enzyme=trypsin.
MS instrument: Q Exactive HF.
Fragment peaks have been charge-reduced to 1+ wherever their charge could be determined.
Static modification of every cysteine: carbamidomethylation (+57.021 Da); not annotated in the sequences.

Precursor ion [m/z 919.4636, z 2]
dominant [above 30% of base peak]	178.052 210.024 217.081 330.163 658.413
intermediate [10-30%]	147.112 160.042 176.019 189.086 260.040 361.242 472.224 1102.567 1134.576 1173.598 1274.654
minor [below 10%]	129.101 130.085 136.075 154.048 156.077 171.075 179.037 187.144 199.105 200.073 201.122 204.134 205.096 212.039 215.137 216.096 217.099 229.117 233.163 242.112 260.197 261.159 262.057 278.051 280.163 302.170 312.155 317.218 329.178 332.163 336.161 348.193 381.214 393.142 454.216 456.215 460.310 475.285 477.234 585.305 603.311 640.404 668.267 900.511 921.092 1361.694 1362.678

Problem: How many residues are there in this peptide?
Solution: Residue count: 17.

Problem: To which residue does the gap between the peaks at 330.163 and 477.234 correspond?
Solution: The step is 147.071; phenylalanine (F) has residue mass 147.068 and matches it.

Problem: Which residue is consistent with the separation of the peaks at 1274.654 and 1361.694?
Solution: The gap is 87.040, which matches serine (S), residue mass 87.032.

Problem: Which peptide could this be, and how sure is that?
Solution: SQ(+0.98)IFSTASDNQPTVTIK [near certain]

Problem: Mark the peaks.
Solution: y1-H2O (129.101), y1-NH3 (130.085), y1 (147.112), int(TI-CO) (187.144), a2 (189.086), int(PT) (199.105), int(TV) (201.122), int(TI) (215.137), b2 (217.081), int(IF-CO) (233.163), y2 (260.197), int(IF) (261.159), a3 (302.170), b3-H2O (312.155), b3 (330.163), y3 (361.242), y4 (460.310), b4 (477.234), y6-H2O (640.404), y6 (658.413), y8 (900.511), y10 (1102.567), y11 (1173.598), y12 (1274.654), y13 (1361.694)

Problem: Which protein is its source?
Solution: Endoplasmic reticulum chaperone BiP (Hspa5, P20029), residues 449 to 465.

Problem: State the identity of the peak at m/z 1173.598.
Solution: The identity of the m/z 1173.598 peak is y11: the last 11 residues (ASDNQPTVTIK), charge 1+.

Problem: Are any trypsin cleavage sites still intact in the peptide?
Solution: No missed sites.

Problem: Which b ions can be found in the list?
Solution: b2, b3 and b4.